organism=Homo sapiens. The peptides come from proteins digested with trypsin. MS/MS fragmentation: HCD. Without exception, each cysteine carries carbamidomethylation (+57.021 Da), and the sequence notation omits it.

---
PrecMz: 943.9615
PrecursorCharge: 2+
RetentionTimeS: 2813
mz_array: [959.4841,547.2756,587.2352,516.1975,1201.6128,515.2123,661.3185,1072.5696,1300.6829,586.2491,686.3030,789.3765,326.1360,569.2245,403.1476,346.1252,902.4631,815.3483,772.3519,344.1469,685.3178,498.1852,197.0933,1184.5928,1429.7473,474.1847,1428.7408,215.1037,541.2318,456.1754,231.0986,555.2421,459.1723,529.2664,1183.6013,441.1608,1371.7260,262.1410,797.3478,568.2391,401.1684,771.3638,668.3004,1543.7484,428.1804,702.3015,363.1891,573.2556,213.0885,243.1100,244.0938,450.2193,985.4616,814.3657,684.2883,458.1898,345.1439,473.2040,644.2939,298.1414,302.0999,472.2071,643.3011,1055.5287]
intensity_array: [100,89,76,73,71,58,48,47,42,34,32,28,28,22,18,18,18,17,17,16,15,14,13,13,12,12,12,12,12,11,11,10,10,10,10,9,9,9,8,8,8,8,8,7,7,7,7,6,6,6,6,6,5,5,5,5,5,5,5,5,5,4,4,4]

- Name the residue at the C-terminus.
  Lysine [K].

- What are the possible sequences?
  (+43.01)-ATENGAVELGIQNPSTDK [0.99]

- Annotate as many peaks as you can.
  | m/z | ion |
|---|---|
| 262.1410 | y2 |
| 363.1891 | y3 |
| 450.2193 | y4 |
| 547.2756 | y5 |
| 661.3185 | y6 |
| 789.3765 | y7 |
| 902.4631 | y8 |
| 959.4841 | y9 |
| 1072.5696 | y10 |
| 1201.6128 | y11 |
| 1300.6829 | y12 |
| 1371.7260 | y13 |
| 1428.7408 | y14 |
| 345.1439 | b3 |
| 985.4616 | b10 |
| 529.2664 | y5-H2O |
| 643.3011 | y6-H2O |
| 644.2939 | y6-NH3 |
| 771.3638 | y7-H2O |
| 772.3519 | y7-NH3 |
| 1183.6013 | y11-H2O |
| 1184.5928 | y11-NH3 |
| 668.3004 | b7-H2O |
| 797.3478 | b8-H2O |
| 213.0885 | internal TE-H2O |
| 231.0986 | internal TE |
| 243.1100 | internal QN |
| 244.0938 | internal EN |
| 401.1684 | internal PSTD |
| 1429.7473 | y14 M+1 |